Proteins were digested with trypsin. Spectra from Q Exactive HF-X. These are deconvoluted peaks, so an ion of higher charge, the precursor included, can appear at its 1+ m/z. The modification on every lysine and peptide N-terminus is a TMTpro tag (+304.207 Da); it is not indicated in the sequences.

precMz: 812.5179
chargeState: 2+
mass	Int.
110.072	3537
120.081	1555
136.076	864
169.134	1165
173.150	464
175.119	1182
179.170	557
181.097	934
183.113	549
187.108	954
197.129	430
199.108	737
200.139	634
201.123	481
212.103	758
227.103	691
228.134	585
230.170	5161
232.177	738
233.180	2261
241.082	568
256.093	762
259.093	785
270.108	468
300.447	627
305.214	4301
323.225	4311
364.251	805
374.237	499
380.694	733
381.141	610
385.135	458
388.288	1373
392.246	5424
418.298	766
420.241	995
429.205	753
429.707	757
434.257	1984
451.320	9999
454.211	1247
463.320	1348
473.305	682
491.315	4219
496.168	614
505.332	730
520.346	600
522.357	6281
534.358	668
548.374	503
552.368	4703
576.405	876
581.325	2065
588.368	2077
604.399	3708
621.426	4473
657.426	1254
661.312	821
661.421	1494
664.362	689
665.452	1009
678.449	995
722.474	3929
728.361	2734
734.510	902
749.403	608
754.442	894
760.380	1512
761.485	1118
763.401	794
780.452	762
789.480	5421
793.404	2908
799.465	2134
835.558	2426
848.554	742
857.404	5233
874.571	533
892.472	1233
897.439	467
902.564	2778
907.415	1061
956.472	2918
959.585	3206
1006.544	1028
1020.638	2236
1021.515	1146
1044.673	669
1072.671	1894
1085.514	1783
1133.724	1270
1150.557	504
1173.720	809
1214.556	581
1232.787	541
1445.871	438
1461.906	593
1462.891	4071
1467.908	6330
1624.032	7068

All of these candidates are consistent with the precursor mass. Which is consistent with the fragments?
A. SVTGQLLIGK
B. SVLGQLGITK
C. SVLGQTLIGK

B

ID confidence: 99%
Peak identities:
| m/z | ion |
|---|---|
| 305.21 | tag ion |
| 364.25 | a_1 |
| 392.25 | b_1 |
| 451.32 | y_1 |
| 463.32 | a_2 |
| 473.31 | b_2-H2O |
| 491.32 | b_2 |
| 534.36 | y_2-H2O |
| 552.37 | y_2 |
| 576.41 | a_3 |
| 604.40 | b_3 |
| 661.42 | b_4 |
| 665.45 | y_3 |
| 722.47 | y_4 |
| 761.49 | a_5 |
| 789.48 | b_5 |
| 835.56 | y_5 |
| 874.57 | a_6 |
| 902.56 | b_6 |
| 959.59 | b_7 |
| 1020.64 | y_7 |
| 1044.67 | a_8 |
| 1072.67 | b_8 |
| 1133.72 | y_8 |
| 1173.72 | b_9 |
| 1232.79 | y_9 |
| 1624.03 | precursor |